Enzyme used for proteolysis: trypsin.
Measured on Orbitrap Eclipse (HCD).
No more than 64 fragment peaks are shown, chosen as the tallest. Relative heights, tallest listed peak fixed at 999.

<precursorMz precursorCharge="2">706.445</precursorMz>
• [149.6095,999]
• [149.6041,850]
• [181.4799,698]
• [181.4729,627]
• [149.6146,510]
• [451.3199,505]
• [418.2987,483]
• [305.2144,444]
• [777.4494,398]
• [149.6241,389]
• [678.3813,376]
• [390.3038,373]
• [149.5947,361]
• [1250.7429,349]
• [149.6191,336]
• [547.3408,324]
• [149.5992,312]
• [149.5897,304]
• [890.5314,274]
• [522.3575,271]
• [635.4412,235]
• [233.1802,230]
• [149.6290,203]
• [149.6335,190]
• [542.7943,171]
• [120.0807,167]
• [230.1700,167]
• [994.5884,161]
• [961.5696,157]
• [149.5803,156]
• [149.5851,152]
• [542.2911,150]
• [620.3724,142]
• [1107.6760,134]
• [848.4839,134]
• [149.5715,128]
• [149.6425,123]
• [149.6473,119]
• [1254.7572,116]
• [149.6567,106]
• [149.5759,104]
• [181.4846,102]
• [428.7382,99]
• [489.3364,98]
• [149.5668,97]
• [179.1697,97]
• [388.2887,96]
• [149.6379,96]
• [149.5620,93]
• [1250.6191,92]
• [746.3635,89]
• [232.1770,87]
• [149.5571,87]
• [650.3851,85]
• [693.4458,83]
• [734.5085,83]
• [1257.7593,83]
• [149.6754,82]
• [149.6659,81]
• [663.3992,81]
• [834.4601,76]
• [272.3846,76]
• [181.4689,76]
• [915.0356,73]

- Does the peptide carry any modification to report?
  Modified: yes (a TMTpro tag on the N-terminus and a TMTpro tag on K7).

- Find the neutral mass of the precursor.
  Take the m/z, subtract 1.00728, multiply what remains by 2, and you get 1410.875 Da.

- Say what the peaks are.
  305.2144: whole tag, 390.3038: a1, 418.2987: b1, 451.3199: y1, 522.3575: y2, 547.3408: b2, 635.4412: y3, 650.3851: a3, 678.3813: b3, 734.5085: y4, 777.4494: b4, 890.5314: b5, 961.5696: b6, 994.5884: y6

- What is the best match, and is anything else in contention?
  (tmtpro)-LEMVLAK(tmtpro) 99%

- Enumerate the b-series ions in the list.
  b1, b2, b3, b4, b5 and b6.

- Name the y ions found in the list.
  y1, y2, y3, y4 and y6.

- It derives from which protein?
  Isoform 2 of CLIP-associating protein 2 (Clasp2, Q8BRT1-5, Mus musculus), residues 216 to 222; it is shared, with other genes numbering 1.